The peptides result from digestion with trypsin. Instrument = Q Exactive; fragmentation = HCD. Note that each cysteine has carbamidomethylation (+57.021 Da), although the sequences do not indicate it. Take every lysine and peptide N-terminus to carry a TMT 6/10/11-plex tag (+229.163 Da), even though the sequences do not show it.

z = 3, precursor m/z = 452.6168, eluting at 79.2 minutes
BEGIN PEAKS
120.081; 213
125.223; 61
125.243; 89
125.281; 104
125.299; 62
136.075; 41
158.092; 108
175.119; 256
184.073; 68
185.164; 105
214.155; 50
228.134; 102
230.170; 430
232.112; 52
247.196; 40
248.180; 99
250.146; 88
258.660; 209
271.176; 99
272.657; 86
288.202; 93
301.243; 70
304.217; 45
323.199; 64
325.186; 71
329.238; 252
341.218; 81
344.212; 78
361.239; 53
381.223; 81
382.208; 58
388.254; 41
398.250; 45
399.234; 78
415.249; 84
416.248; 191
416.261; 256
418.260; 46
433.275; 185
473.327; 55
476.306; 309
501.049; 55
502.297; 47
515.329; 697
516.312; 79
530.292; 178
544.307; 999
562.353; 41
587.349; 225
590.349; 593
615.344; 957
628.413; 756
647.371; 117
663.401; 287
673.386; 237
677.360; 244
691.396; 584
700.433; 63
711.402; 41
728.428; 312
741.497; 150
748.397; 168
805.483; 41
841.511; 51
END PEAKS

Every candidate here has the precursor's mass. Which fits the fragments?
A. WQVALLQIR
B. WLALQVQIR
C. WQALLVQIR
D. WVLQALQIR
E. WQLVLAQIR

It's C: WQALLVQIR. b and y ions that find a matching peak: 5 for A, 6 for B, 11 for C, 7 for D and 5 for E.

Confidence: 0.99
Fragment ions: 544.307 b2+, 615.344 b3+, 628.413 y5+, 515.329 y4+, 230.170 intact tag, 728.428 b4+, 416.261 y3+, 175.119 y1+, 587.349 a3+, 416.248 b1+, 741.497 y6+, 158.092 y1-NH3+, 228.134 int VQ, 271.176 y2-NH3+, 288.202 y2+, 341.218 int LVQ, 516.312 a2+, 399.234 y3-NH3+, 700.433 a4+, 841.511 b5+, 398.250 y3-H2O+, 711.402 b4-NH3+, 388.254 a1+